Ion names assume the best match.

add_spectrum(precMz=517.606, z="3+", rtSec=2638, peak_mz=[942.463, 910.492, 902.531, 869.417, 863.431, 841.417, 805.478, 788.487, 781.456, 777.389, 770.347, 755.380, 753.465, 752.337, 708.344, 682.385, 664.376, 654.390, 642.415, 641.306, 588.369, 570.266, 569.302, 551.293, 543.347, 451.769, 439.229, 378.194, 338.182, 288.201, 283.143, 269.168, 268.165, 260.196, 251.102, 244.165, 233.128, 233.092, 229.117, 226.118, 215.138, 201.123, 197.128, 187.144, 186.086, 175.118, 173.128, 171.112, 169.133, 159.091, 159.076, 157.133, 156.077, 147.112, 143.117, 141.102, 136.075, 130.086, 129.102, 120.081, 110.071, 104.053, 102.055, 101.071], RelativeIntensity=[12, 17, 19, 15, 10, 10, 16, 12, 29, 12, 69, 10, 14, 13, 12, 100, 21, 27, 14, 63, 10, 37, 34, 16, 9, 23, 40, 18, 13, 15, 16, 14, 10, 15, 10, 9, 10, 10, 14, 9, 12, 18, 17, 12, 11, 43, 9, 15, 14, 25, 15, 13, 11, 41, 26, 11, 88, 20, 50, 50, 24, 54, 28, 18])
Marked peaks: 175.118: y1, 338.182: y2, 439.229: y3, 570.266: y4, 641.306: y5, 770.347: y6, 869.417: y7, 569.302: b5, 682.385: b6, 781.456: b7, 910.492: b8, 752.337: y6-H2O, 551.293: b5-H2O, 664.376: b6-H2O, 102.055: a1, 654.390: a6, 753.465: a7, 169.133: internal PV-CO, 197.128: internal PV, 201.123: internal VE-CO, 229.117: internal VE, 104.053: Imm-M, 136.075: Imm-Y
Peptide candidates:
1. ESRPVLVEAMTYR: confident, 99%
Modified residues: none
Formula: C67H111N19O21S
Theoretical neutral mass: 1549.7923 Da
Explained intensity: 54%
Bonds covered: 8 of 12
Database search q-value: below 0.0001
Protein: 2-oxoisovalerate dehydrogenase subunit alpha (LOC116306359, A0A6P8IXV6)
Residues: 318-330
Measured neutral mass: 1549.796 Da
Order taken from the database: E1-V5

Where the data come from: The sample derives from Actinia fragacea. Recorded for this sample: material: nematocysts; extract: SDT buffer protein extract, trypsin digest. Digestion enzyme: trypsin. Acquisition was done on Q Exactive HF.